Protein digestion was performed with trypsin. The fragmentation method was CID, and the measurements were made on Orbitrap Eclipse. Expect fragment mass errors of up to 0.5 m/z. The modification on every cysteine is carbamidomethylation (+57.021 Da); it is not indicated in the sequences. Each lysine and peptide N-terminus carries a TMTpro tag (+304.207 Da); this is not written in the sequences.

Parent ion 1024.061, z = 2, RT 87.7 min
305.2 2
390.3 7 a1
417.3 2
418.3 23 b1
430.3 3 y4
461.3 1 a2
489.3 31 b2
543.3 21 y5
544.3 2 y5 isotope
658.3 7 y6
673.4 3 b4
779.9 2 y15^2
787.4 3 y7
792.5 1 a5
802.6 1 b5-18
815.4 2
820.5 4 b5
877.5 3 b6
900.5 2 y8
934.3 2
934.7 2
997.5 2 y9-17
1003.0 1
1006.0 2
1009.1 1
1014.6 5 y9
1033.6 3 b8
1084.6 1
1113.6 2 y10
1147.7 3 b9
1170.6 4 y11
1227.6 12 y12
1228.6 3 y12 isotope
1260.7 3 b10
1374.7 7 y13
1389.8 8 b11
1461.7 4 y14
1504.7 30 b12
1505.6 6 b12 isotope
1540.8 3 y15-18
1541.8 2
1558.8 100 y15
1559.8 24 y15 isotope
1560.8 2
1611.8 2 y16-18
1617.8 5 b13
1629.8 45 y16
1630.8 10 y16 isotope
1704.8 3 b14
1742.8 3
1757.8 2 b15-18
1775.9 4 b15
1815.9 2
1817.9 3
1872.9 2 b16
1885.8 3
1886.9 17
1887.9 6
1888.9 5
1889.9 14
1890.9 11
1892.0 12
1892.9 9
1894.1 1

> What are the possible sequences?
LAPSFGGVNLEDISAPR
Confidence: 0.99
Also possible: none

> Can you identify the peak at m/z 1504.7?
That peak, m/z 1504.7, is b12: the first 12 residues (LAPSFGGVNLED), charge 1+.

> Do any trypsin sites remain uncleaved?
It has none.

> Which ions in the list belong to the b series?
b1, b2, b4, b5, b6, b8, b9, b10, b11, b12, b13, b14, b15 and b16.

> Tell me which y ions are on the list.
y4, y5, y6, y7, y8, y9, y10, y11, y12, y13, y14, y15 and y16.